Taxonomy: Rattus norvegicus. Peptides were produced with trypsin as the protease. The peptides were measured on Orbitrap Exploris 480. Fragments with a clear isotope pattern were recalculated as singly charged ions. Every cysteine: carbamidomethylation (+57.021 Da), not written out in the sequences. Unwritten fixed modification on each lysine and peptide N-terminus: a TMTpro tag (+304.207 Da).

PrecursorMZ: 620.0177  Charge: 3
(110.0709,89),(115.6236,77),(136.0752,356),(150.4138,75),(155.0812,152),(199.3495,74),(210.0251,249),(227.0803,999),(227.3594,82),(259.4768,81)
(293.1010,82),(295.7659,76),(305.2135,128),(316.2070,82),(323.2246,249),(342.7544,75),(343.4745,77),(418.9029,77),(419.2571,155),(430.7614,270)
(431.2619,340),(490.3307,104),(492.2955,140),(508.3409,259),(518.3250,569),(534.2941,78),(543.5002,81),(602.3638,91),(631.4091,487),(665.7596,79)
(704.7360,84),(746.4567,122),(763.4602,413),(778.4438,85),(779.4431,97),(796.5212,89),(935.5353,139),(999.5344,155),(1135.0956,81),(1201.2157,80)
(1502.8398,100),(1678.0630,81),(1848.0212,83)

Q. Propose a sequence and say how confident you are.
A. {"NVLM[Oxidation]YGPPGTGK": 0.99}

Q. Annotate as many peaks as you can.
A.
| m/z | ion |
|---|---|
| 136.08 | imm. Y |
| 305.21 | tag ion |
| 419.26 | b1 |
| 430.76 | y6^2 |
| 490.33 | a2 |
| 508.34 | y2 |
| 518.33 | b2 |
| 631.41 | b3 |
| 763.46 | y5 |
| 778.44 | b4 |